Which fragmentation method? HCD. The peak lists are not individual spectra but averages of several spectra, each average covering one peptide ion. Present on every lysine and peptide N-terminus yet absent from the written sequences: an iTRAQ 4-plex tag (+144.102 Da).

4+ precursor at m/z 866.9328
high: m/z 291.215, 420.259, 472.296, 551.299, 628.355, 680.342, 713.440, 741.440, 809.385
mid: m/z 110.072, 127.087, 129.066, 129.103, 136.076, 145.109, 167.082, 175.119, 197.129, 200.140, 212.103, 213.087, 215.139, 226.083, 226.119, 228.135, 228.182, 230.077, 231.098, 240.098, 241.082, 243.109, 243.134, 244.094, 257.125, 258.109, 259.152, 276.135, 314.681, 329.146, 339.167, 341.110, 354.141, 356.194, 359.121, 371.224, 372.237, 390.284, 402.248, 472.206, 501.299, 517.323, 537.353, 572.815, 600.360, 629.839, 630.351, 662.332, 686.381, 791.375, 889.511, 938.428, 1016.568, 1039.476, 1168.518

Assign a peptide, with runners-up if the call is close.
NIQQIFQQNILENDVLNQETEEEMEK
ID confidence: 0.99
Alternative assignments: none in contention

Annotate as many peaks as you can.
* 145.109 = cleaved tag
* 200.140 = internal NI-CO
* 213.087 = internal ET-H2O
* 215.139 = internal LE-CO
* 226.083 = internal EN-H2O
* 228.135 = internal NI
* 230.077 = internal ND
* 231.098 = internal ET
* 240.098 = internal QE-H2O
* 243.109 = internal QN
* 243.134 = internal LE
* 244.094 = internal EN
* 257.125 = internal QQ
* 258.109 = internal QE
* 259.152 = b1
* 276.135 = internal FQ
* 291.215 = y1
* 329.146 = internal NDV
* 341.110 = internal END-H2O
* 356.194 = internal QNI
* 359.121 = internal END
* 372.237 = b2
* 402.248 = y2-H2O
* 420.259 = y2
* 472.206 = internal LEND
* 472.296 = a3
* 551.299 = y3
* 600.360 = a4
* 628.355 = b4
* 662.332 = y4-H2O
* 680.342 = y4
* 713.440 = a5
* 741.440 = b5
* 791.375 = y5-H2O
* 809.385 = y5
* 938.428 = y6
* 1016.568 = b7
* 1039.476 = y7
* 1168.518 = y8